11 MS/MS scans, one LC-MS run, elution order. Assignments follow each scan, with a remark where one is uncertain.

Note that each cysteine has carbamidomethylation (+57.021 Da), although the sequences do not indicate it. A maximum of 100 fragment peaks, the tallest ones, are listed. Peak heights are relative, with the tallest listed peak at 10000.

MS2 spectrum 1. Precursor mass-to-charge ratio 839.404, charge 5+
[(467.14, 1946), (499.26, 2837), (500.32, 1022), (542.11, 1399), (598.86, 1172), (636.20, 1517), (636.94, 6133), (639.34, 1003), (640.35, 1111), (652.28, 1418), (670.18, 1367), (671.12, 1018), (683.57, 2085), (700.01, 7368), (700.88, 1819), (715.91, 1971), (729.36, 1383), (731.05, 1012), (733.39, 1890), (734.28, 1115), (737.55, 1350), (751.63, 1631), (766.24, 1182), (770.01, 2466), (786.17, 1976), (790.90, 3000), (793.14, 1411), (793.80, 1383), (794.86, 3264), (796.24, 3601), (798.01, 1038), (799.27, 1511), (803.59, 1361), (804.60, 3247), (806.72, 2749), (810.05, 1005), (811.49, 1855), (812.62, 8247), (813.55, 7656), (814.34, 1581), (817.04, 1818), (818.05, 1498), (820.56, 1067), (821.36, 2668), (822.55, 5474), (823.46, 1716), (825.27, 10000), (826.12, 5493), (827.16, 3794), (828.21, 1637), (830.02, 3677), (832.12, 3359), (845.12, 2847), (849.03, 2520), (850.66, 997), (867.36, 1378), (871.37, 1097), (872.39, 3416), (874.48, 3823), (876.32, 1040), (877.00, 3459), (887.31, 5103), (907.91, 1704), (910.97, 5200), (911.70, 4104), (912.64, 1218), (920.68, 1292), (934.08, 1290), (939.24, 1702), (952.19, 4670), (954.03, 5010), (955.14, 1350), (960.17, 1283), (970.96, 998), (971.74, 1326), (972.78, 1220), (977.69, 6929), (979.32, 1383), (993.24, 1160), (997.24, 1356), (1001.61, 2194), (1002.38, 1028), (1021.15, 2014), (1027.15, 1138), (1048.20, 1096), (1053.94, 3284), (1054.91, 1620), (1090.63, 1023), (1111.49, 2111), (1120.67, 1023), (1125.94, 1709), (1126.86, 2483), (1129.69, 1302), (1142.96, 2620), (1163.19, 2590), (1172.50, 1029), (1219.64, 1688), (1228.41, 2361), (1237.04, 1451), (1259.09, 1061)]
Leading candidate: ESKDEVQSEGTAAEADAPPKEDGLLPKPPSSGGEEEEKPR picked at isotope +2
Probability correct: 85%
Identified fragments: 700.01 (y13++), 812.62 (y15++), 1237.04 (y23++), 825.27 (y23+++), 887.31 (y25+++), 910.97 (y26+++), 977.69 (y28+++), 1053.94 (y31+++), 1021.15 (b20++), 1142.96 (b22++), 954.03 (y27+++ or y18++)

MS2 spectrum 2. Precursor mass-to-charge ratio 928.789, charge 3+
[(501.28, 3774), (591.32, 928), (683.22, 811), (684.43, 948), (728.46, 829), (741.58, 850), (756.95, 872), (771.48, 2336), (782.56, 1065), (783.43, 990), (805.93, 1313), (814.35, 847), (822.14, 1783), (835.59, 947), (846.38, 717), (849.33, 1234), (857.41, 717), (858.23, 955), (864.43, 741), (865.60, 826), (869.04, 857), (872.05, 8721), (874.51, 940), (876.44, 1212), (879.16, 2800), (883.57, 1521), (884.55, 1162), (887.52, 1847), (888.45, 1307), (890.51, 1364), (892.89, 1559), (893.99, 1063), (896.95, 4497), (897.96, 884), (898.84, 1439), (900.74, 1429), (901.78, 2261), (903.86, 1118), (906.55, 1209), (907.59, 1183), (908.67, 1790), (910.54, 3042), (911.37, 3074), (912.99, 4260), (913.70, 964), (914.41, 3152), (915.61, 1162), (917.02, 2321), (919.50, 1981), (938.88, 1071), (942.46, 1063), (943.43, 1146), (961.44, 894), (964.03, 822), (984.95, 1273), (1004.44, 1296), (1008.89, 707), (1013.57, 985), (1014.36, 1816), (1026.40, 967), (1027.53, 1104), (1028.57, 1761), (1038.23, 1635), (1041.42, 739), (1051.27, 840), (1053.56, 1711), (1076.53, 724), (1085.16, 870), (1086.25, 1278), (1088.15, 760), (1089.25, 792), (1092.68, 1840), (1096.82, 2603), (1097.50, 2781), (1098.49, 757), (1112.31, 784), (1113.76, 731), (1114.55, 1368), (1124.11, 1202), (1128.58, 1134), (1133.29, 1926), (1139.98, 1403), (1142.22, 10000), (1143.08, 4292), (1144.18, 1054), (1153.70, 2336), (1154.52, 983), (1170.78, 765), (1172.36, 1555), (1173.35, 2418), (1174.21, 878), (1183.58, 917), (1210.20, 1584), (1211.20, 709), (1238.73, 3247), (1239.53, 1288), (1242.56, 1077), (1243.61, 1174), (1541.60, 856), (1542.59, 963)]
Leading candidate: LGHGLLSGEYSKPAAESGDGEQVPEQK picked at isotope +1
Probability correct: 99%
Identified fragments: 501.28 (y4), 728.46 (y6), 857.41 (y7), 914.41 (y8), 1173.35 (y11), 1541.60 (y15), 771.48 (y15++), 835.59 (y16++), 879.16 (y17++), 1053.56 (y20++), 1153.70 (y22++), 1210.20 (y23++), 1238.73 (y24++), 872.05 (y25+++), 591.32 (b6), 864.43 (b9), 1027.53 (b10), 1114.55 (b11), 1242.56 (b12), 741.58 (b15++), 805.93 (b16++), 849.33 (b17++), 964.03 (b20++), 1028.57 (b21++), 1092.68 (b22++), 1142.22 (b23++), 1088.15 (y21-H2O++), 846.38 (b9-H2O), 1174.21 (y11 isotope), 1542.59 (y15 isotope)

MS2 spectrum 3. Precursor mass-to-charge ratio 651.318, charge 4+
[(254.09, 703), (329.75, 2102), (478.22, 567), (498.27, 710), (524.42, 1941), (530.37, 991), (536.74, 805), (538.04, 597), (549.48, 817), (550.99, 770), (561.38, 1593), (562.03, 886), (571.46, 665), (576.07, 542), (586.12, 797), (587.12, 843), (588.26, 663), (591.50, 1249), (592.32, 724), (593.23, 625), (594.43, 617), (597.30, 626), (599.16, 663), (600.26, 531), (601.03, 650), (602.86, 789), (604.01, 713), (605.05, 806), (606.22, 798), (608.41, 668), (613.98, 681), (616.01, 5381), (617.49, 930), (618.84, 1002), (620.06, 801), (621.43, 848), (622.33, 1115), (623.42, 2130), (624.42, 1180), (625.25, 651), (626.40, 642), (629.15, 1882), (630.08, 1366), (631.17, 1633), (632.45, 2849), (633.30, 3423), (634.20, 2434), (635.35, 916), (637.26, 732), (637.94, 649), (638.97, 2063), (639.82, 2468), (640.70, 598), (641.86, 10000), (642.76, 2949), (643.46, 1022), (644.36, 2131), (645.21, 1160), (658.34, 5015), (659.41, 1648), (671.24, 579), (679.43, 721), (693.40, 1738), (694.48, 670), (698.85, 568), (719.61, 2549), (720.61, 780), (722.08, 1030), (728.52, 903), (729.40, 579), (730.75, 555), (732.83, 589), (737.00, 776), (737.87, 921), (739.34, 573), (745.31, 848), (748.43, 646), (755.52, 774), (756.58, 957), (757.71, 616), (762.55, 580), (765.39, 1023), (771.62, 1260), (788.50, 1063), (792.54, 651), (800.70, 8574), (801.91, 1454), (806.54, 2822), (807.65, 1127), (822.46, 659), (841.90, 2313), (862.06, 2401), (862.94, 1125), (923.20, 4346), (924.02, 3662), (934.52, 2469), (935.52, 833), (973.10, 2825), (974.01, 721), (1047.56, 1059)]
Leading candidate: KTHIQDN(+0.98)HDGTYTVAYVPDLTGR
Probability correct: 65%
Also possible: KTHIQ(+0.98)DNHDGTYTVAYVPDLTGR (confidence 10%)
The fragments leave the site open.
Identified fragments for the first candidate: 561.38 (y5), 658.34 (y6), 728.52 (y13++), 608.41 (b5), 806.54 (b14++), 841.90 (b15++), 923.20 (b16++), 973.10 (b17++), 616.01 (b16+++ or b11-H2O++), 659.41 (y6 isotope)

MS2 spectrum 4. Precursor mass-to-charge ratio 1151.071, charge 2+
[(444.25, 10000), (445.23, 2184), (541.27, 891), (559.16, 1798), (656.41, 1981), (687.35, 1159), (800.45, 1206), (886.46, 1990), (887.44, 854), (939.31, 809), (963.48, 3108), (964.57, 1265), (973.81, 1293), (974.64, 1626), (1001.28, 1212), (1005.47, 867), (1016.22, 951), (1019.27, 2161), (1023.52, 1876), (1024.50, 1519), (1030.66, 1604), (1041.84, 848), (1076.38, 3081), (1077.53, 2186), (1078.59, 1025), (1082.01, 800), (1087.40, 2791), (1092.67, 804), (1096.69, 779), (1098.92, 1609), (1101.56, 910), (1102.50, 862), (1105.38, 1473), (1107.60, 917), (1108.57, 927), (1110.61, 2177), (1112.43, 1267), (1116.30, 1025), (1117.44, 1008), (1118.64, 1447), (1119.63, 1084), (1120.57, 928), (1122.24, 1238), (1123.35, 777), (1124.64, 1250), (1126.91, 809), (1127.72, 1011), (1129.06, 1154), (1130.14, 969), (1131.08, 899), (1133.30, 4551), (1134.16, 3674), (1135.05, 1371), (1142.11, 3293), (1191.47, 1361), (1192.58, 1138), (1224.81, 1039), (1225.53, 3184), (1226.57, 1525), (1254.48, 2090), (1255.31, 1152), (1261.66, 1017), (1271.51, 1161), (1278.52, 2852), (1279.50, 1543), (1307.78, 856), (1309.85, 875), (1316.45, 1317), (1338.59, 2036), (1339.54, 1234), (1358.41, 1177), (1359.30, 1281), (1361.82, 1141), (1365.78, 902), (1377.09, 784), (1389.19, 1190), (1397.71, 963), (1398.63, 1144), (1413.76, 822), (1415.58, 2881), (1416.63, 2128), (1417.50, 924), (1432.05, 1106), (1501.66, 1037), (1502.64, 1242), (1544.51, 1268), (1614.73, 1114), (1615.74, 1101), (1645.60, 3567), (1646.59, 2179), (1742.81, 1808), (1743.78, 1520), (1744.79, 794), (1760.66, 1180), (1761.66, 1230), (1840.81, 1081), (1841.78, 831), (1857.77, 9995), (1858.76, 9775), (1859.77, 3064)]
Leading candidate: KLISVDTEHSDIYLQN(+0.98)GPDR
Probability correct: 98%
Identified fragments: 444.25 (y4), 559.16 (y5), 687.35 (y6), 800.45 (y7), 963.48 (y8), 1076.38 (y9), 1191.47 (y10), 1278.52 (y11), 1415.58 (y12), 1544.51 (y13), 1645.60 (y14), 1760.66 (y15), 1859.77 (y16), 1030.66 (y18++), 541.27 (b5), 656.41 (b6), 886.46 (b8), 1023.52 (b9), 1110.61 (b10), 1225.53 (b11), 1338.59 (b12), 1501.66 (b13), 1614.73 (b14), 1742.81 (b15), 1857.77 (b16), 1005.47 (b9-H2O), 1840.81 (b16-NH3), 1142.11 (prec-H2O++), 445.23 (y4 isotope), 887.44 (b8 isotope), 964.57 (y8 isotope), 1024.50 (b9 isotope), 1077.53 (y9 isotope), 1192.58 (y10 isotope), 1226.57 (b11 isotope), 1279.50 (y11 isotope), 1339.54 (b12 isotope), 1416.63 (y12 isotope), 1615.74 (b14 isotope), 1646.59 (y14 isotope), 1743.78 (b15 isotope), 1761.66 (y15 isotope), 1841.78 (b16-NH3 isotope), 1858.76 (b16 isotope)

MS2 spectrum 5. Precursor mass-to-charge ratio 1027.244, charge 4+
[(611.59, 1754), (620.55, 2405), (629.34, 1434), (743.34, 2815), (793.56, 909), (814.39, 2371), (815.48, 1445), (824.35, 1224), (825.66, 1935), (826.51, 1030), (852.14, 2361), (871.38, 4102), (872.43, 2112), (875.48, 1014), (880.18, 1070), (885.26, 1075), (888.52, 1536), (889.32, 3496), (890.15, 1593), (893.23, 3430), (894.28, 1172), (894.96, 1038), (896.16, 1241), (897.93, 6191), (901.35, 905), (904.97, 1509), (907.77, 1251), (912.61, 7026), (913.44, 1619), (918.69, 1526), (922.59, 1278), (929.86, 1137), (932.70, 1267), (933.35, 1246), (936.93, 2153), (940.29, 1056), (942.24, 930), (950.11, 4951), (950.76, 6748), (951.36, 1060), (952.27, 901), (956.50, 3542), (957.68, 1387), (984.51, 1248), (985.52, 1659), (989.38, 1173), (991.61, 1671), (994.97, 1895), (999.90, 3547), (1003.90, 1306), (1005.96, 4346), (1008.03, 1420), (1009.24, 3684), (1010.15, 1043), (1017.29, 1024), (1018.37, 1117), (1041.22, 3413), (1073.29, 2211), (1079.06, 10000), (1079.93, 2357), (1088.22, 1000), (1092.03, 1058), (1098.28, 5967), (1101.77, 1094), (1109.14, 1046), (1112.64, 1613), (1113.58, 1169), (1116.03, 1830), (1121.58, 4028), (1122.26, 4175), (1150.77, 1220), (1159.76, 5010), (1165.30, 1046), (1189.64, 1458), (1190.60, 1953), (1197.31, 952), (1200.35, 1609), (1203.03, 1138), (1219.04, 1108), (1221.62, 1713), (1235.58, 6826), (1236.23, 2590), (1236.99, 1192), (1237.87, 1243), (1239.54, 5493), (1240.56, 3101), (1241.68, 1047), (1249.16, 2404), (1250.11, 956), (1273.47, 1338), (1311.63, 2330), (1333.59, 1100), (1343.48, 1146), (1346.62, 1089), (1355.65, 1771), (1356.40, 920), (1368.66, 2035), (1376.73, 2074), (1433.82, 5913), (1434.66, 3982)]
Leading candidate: IVACASYKP(+15.99)DKEESSSGSSHAVMDISLPTGIGANPEDLR picked at isotope +1
Probability correct: 60%
Also possible: IVACASYKPDKEESSSGSSHAVM(+15.99)DISLPTGIGANPEDLR picked at isotope +1 (confidence 35%)
The fragments leave the site open.
Identified fragments for the first candidate: 629.34 (y5), 743.34 (y6), 814.39 (y7), 871.38 (y8), 984.51 (y9), 1239.54 (y12), 893.23 (b8), 1333.59 (b25++), 1433.82 (b27++), 1079.06 (b31+++), 1159.76 (b34+++), 1041.22 (b30+++ or y10), 1121.58 (b10 or b33+++), 815.48 (y7 isotope), 872.43 (y8 isotope), 894.28 (b8 isotope), 1240.56 (y12 isotope)

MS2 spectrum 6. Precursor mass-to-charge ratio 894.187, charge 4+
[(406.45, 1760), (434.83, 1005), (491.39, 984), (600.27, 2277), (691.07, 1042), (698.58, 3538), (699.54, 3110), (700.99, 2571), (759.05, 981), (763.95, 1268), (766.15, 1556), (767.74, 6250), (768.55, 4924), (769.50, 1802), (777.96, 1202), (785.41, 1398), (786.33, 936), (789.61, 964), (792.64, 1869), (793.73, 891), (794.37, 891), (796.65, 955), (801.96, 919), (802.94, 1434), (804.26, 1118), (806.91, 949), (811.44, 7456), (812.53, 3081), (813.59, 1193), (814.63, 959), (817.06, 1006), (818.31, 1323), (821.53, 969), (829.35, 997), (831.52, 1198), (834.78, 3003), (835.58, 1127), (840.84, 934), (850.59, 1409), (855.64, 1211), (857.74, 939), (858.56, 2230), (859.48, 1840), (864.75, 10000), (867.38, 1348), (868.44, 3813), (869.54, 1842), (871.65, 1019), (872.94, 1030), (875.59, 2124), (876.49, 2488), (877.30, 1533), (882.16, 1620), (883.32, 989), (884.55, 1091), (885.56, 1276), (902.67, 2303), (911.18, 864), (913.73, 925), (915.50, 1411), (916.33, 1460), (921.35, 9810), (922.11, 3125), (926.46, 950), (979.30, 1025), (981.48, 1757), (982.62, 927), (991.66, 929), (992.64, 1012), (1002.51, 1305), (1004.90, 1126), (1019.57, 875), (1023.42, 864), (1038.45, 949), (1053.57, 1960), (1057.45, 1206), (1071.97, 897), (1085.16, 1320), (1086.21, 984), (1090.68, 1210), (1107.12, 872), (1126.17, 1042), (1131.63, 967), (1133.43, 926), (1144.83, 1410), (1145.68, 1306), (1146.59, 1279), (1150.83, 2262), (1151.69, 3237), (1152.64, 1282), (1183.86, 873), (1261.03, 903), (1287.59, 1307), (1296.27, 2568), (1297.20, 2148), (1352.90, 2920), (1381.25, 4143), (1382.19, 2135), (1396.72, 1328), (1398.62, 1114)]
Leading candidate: QDHGVIVSGPSEDPDLAGGHGPYSFALGPNPTVQR picked at isotope +2
Probability correct: 90%
Identified fragments: 811.44 (y7), 868.44 (y8), 981.48 (y9), 1126.17 (y22++), 1183.86 (y23++), 767.74 (b15++), 916.33 (b19++), 1296.27 (b26++), 864.75 (b26+++), 1352.90 (b27++), 1381.25 (b28++), 921.35 (b28+++), 812.53 (y7 isotope), 869.54 (y8 isotope), 982.62 (y9 isotope)

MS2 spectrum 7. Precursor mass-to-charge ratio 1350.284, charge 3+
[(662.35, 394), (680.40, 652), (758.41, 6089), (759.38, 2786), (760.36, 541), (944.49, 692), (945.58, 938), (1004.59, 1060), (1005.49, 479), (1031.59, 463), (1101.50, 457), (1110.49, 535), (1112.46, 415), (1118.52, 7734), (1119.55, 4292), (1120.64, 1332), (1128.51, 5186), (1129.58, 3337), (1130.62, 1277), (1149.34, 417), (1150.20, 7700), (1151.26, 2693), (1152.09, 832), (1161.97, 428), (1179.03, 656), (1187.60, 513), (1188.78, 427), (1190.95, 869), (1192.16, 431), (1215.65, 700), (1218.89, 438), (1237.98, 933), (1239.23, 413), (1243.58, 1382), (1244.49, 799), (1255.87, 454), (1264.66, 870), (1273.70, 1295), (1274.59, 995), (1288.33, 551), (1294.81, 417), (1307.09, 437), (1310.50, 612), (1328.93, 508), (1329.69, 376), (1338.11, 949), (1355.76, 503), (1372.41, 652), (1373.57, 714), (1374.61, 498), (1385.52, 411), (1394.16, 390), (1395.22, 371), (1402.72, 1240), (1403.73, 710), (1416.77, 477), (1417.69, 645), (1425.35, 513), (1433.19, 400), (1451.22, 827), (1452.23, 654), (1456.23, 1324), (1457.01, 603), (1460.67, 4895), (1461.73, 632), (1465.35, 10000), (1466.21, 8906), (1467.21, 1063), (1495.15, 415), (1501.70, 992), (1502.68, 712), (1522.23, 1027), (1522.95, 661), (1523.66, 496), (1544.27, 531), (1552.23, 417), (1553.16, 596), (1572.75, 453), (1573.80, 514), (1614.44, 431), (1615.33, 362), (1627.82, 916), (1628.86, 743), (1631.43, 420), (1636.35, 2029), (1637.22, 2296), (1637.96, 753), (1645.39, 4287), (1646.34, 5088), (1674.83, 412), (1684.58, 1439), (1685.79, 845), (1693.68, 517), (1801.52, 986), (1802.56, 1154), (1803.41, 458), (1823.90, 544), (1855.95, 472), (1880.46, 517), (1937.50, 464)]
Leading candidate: IVQHTTPNLNPPSYEYDQEM(+15.99)TAEEDPSWPSTALNR picked at isotope +2
Probability correct: 80%
Also possible: IVQHTTPNLNPP(+15.99)SYEYDQEMTAEEDPSWPSTALNR picked at isotope +2 (confidence 5%)
The fragments leave the site open.
Identified fragments for the first candidate: 758.41 (y7), 944.49 (y8), 1031.59 (y9), 1128.51 (y10), 1243.58 (y11), 1501.70 (y13), 1572.75 (y14), 1416.77 (y24++), 1465.35 (y25++), 1522.23 (y26++), 680.40 (b6), 1004.59 (b9), 1118.52 (b10), 1215.65 (b11), 1237.98 (b21++), 1273.70 (b22++), 1338.11 (b23++), 1402.72 (b24++), 1552.23 (b27++), 1645.39 (b28++), 1693.68 (b29++), 1456.23 (y25-H2O++), 662.35 (b6-H2O), 1101.50 (b10-NH3), 1674.83 (b15-NH3), 1264.66 (b22-H2O++), 1451.22 (b25-H2O++), 1684.58 (y29++ or b29-H2O++), 1005.49 (b9 isotope), 1119.55 (b10 isotope), 1129.58 (y10 isotope), 1244.49 (y11 isotope), 1502.68 (y13 isotope), 1573.80 (y14 isotope)

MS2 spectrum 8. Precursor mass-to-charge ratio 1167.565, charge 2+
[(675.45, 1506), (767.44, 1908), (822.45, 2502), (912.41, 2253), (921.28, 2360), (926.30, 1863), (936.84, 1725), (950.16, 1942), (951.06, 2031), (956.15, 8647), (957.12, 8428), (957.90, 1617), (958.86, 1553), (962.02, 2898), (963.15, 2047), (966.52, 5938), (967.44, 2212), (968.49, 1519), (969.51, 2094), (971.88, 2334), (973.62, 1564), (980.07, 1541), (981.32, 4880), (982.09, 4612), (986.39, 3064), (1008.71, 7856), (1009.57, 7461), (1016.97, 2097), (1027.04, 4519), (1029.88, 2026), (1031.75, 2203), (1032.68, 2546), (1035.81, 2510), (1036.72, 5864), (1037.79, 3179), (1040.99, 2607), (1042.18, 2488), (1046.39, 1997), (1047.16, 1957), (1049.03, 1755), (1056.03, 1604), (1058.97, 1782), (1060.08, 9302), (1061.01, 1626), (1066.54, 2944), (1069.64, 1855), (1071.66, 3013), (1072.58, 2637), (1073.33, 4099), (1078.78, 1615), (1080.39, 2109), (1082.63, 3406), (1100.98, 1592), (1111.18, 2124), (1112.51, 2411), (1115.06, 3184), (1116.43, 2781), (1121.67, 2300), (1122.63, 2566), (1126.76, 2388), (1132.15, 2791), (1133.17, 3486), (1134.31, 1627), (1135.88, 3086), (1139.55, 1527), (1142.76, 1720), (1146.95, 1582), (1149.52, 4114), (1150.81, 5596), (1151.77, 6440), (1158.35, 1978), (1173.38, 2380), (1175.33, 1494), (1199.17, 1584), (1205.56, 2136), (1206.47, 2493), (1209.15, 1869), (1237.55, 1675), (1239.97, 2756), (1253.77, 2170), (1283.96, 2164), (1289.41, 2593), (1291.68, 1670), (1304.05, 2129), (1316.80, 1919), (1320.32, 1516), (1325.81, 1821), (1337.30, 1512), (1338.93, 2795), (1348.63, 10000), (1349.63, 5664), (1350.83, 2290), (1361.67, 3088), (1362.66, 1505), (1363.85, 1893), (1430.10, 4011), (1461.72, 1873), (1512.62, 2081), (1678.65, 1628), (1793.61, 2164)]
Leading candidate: AVLQEN(+0.98)GCLPESNVFSQAELK
Probability correct: 85%
Identified fragments: 675.45 (y6), 822.45 (y7), 1122.63 (y10), 1348.63 (y12), 1461.72 (y13), 1678.65 (y15), 962.02 (y17++), 1082.63 (y19++), 1132.15 (y20++), 986.39 (b9), 1512.62 (b14), 969.51 (b9-NH3), 1066.54 (b10-NH3), 1349.63 (y12 isotope)

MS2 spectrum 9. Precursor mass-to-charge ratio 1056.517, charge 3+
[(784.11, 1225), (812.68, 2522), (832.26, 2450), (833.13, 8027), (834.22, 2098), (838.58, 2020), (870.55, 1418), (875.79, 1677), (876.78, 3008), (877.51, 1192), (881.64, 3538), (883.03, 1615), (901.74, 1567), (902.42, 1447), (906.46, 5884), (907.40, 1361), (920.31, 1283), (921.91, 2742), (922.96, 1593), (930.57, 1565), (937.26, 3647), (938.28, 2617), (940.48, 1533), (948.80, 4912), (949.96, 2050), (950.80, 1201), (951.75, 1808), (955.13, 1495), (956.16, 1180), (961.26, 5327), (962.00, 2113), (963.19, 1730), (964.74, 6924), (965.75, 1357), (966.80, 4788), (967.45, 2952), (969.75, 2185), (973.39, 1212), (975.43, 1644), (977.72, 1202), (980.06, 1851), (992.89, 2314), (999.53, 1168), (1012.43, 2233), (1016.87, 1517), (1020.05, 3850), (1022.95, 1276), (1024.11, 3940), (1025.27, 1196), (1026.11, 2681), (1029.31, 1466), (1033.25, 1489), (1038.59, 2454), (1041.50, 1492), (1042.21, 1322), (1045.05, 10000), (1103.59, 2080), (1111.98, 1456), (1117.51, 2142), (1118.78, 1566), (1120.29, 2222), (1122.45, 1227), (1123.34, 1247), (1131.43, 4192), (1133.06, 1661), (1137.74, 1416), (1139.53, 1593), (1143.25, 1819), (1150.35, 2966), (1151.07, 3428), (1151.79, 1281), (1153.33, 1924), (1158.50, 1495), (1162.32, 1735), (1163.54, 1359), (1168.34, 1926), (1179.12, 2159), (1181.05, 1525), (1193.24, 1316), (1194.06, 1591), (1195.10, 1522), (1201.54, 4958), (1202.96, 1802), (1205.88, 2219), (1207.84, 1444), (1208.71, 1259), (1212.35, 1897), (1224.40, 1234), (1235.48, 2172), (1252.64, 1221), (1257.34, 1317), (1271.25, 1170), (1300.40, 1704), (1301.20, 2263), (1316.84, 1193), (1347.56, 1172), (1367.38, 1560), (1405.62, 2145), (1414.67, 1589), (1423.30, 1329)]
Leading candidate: no confident match

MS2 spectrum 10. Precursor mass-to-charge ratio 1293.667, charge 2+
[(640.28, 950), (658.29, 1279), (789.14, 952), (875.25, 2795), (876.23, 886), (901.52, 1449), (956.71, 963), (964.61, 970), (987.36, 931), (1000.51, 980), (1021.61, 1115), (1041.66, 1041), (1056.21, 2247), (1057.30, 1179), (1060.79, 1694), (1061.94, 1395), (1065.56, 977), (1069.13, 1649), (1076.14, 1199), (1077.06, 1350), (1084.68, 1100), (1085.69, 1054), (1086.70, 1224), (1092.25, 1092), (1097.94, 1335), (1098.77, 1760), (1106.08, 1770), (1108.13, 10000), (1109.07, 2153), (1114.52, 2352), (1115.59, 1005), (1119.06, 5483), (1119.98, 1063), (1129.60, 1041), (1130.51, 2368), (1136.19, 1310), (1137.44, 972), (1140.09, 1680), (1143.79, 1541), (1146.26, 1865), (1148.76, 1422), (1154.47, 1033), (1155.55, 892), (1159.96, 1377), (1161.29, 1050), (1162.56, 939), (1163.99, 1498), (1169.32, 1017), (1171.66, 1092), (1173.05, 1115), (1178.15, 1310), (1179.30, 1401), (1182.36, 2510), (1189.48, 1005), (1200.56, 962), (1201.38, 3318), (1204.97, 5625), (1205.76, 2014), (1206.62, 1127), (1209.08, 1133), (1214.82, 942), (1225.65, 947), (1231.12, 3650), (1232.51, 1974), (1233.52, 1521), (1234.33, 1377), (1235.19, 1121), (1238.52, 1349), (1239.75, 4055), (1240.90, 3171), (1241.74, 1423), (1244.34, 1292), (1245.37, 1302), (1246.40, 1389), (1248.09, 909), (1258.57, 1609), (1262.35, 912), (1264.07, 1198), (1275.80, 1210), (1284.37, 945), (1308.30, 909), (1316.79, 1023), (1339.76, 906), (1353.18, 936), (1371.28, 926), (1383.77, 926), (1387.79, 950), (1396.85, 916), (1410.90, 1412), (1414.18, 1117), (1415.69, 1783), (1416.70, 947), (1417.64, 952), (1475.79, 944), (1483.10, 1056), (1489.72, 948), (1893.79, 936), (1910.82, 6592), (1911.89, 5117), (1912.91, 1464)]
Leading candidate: unidentified

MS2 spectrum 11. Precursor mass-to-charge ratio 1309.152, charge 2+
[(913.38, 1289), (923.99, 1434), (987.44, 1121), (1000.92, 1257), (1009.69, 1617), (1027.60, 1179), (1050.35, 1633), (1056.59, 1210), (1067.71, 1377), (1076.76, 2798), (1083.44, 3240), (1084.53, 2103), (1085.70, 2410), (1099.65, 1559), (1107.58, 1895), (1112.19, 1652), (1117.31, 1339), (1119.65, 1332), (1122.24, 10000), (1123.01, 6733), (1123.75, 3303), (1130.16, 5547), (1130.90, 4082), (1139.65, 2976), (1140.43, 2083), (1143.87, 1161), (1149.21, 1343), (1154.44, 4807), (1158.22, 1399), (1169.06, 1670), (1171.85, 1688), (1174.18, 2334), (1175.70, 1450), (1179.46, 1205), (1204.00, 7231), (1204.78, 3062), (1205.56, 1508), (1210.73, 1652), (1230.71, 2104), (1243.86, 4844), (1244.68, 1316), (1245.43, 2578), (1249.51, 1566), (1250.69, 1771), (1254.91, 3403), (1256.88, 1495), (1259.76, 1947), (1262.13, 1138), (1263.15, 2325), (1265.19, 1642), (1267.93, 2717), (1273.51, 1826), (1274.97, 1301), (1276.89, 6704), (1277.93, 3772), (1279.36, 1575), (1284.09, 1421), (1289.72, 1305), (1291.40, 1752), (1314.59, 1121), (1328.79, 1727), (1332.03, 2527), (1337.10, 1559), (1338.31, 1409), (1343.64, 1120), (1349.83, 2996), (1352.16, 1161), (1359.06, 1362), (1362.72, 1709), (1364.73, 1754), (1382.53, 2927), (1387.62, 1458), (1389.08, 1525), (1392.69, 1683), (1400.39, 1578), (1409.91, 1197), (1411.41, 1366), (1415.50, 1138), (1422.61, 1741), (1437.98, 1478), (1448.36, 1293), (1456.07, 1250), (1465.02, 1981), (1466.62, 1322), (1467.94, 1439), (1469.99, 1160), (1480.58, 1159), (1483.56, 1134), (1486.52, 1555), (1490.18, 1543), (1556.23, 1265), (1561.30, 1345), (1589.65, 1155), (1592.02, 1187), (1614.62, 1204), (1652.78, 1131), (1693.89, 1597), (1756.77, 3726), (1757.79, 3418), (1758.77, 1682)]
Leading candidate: PSSLLGSAM(+15.99)PASTSAAALQEALENAGR picked at isotope +1
Probability correct: 45%
Identified fragments: 987.44 (y9), 1756.77 (y18)

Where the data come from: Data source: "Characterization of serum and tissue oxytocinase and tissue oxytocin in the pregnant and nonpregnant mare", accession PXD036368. Species of origin: Equus caballus. The proteins were cleaved with trypsin. MS used: Orbitrap Fusion. The fragment scans are low resolution (about ±0.5 m/z).